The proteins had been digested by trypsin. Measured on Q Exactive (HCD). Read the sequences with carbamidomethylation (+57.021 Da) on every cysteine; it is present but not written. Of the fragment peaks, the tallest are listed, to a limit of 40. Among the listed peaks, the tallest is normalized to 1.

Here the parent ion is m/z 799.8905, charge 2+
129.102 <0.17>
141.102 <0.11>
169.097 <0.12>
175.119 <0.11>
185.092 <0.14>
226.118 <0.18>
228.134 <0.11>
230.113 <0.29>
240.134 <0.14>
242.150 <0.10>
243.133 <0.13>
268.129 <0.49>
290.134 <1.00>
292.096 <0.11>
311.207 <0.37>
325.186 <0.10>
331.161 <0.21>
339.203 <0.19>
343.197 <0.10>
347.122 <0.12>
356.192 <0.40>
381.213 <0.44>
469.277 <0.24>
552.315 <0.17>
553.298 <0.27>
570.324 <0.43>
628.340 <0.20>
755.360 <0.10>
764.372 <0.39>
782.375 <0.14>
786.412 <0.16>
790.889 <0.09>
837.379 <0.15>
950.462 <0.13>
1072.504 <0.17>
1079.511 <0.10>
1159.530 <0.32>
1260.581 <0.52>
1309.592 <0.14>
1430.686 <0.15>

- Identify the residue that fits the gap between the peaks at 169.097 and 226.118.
  Peak-to-peak difference 57.021; matches glycine (G), residue mass 57.021.

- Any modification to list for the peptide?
  No modifications to list.

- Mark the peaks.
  {"y6": 628.34, "y8": 786.41, "y11": 1072.50, "y12": 1159.53, "y13": 1260.58, "y15": 1430.69, "y16^2+": 764.37, "b2": 169.10, "b3": 226.12, "b4": 339.20, "b16^2+": 755.36, "a2": 141.10, "a4": 311.21, "prec-18^2+": 790.89}

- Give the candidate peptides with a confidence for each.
  #1 APGITSGNDSAPLRGDA (prob. 99%)

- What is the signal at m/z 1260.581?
  m/z 1260.581 represents y13, namely the last 13 residues (TSGNDSAPLRGDA), charge 1+.

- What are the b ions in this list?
  b2, b3, b4 and b16.

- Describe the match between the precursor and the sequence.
  The theoretical m/z is 799.8921, which gives an error of -2.0 ppm.